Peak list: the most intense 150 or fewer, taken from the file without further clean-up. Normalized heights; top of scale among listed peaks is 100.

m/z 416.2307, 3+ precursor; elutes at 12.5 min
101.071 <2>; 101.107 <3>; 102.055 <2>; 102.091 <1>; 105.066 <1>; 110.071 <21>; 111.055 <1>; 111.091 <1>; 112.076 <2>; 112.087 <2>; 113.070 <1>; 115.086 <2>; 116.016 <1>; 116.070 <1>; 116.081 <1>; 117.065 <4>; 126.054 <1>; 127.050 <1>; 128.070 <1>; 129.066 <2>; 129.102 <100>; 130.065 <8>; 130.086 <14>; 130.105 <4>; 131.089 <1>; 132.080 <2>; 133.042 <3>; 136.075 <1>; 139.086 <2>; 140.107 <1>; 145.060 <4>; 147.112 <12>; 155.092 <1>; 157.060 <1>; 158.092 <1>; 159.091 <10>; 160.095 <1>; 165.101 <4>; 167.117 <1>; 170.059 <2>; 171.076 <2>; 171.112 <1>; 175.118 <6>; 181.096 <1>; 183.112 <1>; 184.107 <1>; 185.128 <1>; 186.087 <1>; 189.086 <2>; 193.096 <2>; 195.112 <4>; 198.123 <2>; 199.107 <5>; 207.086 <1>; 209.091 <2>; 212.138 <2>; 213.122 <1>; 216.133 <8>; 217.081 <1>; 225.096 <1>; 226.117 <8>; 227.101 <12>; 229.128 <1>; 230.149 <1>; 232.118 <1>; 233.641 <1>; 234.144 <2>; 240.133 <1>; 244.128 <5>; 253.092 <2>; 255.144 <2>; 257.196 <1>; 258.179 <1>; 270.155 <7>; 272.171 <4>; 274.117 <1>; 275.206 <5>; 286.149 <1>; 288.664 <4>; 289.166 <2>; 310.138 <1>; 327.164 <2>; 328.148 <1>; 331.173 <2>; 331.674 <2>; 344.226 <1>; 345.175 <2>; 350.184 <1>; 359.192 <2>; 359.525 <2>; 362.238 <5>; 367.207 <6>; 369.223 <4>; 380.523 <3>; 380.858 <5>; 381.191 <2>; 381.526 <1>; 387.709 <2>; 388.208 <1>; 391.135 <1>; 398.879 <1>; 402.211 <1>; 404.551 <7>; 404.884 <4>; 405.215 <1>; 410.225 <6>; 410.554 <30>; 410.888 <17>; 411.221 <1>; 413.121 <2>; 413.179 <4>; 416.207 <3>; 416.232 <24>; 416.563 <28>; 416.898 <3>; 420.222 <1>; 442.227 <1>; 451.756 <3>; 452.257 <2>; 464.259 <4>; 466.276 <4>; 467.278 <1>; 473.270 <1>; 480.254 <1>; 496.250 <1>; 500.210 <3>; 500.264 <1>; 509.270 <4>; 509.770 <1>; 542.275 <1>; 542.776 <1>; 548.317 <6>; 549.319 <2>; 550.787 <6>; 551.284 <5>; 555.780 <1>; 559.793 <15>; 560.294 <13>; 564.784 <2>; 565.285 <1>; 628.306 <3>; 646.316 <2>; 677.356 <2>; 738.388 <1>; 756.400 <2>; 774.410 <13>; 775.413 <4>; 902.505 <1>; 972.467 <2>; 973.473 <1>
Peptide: KTDKPEWSKK
Confidence: 99%
Modified residues: none
Elemental formula: C56H91N15O17
Error: -1.2 ppm
Explained intensity: 61%
Backbone bonds with an ion: 9 of 9
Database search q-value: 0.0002
Protein: Bm7540 (Bm1_35060, A0A0H5SLJ5)
Protein positions: 215-224
Organism: Brugia malayi
Neutral mass: 1245.670 Da
Residues the ladder does not order: none
Peak labels: 101.107 = a1 | 102.055 = imm E | 129.102 = y1-H2O | 130.086 = y1-NH3 | 130.105 = y1-H2O 13C | 131.089 = y1-NH3 13C | 147.112 = y1 | 159.091 = imm W | 160.095 = imm W 13C | 212.138 = b2-H2O | 213.122 = b2-NH3 | 230.149 = b2 | 257.196 = y2-H2O | 258.179 = y2-NH3 | 275.206 = y2 | 327.164 = b3-H2O | 328.148 = b3-NH3 | 344.226 = y3-H2O | 345.175 = b3 | 350.184 = b6^2+ | 362.238 = y3 | 387.709 = y6^2+ | 388.208 = y6^2+ 13C | 402.211 = internal WSK | 410.225 = prec-H2O^3+ | 410.554 = prec-NH3^3+ | 410.888 = prec-NH3^3+ 13C | 411.221 = prec-NH3^3+ 13C2 | 413.179 = internal PEW | 416.232 = prec^3+ | 416.563 = prec^3+ 13C | 416.898 = prec^3+ 13C2 | 442.227 = internal TDKP | 451.756 = y7^2+ | 452.257 = y7^2+ 13C | 473.270 = b4 | 500.210 = internal PEWS | 500.264 = y8-H2O^2+ | 509.270 = y8^2+ | 509.770 = y8^2+ 13C | 542.275 = b9-NH3^2+ | 542.776 = b9-NH3^2+ 13C | 548.317 = y4 | 549.319 = y4 13C | 550.787 = b9^2+ | 551.284 = b9^2+ 13C | 559.793 = y9^2+ | 560.294 = y9^2+ 13C | 628.306 = internal PEWSK | 677.356 = y5 | 756.400 = y6-H2O | 774.410 = y6 | 775.413 = y6 13C | 902.505 = y7 | 972.467 = b8 | 973.473 = b8 13C

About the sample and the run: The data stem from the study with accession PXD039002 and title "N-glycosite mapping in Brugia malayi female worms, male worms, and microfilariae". Species sampled: Brugia malayi. Recorded for this sample: material: whole worms; time: adult male; treatment: PNGase F deglycosylation in 18O water; extract: total tryptic peptides (no enrichment). Proteins were cut into peptides with trypsin. For these measurements the instrument was Q Exactive.